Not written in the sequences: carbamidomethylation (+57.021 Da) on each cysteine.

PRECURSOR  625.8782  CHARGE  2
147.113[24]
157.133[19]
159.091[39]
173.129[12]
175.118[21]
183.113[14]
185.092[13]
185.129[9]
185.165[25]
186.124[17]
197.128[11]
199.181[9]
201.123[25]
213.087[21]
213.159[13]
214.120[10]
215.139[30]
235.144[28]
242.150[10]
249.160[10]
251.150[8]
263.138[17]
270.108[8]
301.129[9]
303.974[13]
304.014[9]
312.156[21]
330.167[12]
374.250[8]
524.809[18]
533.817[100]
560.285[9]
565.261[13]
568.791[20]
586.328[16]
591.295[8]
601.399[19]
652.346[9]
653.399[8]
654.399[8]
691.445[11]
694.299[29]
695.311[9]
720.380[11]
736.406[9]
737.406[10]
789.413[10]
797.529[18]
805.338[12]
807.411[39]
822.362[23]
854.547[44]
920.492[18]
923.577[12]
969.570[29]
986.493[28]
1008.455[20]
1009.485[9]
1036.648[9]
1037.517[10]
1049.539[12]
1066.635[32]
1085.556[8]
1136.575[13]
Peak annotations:
y10(2+) 533.817
y8 854.547
y10 1066.635
y9 969.570
y1 175.118
a2 157.133
y5 601.399
y7 797.529
y10-H2O(2+) 524.809
b2 185.129
int. PDG 270.108
Peptide call: ALPDGPVTIVLR (0.99)
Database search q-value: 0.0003; Neutral mass: 1249.742 Da

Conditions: The sample was taken from Bos taurus. Sample conditions: material: testes parenchyma. The protein sample was treated with trypsin for digestion. These are HCD spectra acquired on Q Exactive.